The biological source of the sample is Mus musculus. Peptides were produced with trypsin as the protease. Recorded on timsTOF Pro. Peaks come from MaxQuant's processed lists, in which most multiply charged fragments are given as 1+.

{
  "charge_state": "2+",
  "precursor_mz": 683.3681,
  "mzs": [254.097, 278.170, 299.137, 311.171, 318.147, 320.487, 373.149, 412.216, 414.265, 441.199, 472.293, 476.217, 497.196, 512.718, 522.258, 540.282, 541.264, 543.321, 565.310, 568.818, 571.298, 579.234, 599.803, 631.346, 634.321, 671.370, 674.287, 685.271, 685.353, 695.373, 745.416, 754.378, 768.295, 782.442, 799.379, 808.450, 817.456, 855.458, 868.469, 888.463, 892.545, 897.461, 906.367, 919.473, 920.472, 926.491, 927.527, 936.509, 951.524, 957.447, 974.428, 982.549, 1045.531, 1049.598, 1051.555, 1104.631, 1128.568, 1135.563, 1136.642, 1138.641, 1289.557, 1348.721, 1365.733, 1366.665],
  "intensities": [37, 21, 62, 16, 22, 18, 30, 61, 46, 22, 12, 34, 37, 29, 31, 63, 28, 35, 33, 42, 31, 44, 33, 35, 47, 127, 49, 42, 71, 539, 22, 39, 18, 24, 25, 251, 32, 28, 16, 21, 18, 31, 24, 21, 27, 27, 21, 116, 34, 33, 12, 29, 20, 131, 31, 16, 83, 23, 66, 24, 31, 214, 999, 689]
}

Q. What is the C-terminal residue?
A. The residue is histidine (H).

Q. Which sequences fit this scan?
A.
* TQSLQLPK[+86.0368]DLH (90%)

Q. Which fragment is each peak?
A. 1365.733 is precursor; 695.373 is y5; 808.450 is y6; 1049.598 is y8; 671.370 is b6; 936.509 is y7; 1136.642 is y9; 540.282 is b5-18; 299.137 is b3-18; 412.216 is b4-18; 568.818 is y9^2+; 982.549 is b8; 541.264 is b5-17; 919.473 is y7-17

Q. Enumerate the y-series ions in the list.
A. y5, y6, y7, y8 and y9.

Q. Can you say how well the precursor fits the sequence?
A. Computed m/z 683.3723, giving -6.1 ppm error.

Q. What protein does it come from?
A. Threonine synthase-like 2 (Thnsl2, Q80W22), residues 347 to 357.

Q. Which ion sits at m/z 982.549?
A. The ion b8 accounts for m/z 982.549: the first 8 residues (TQSLQLPK), charge 1+.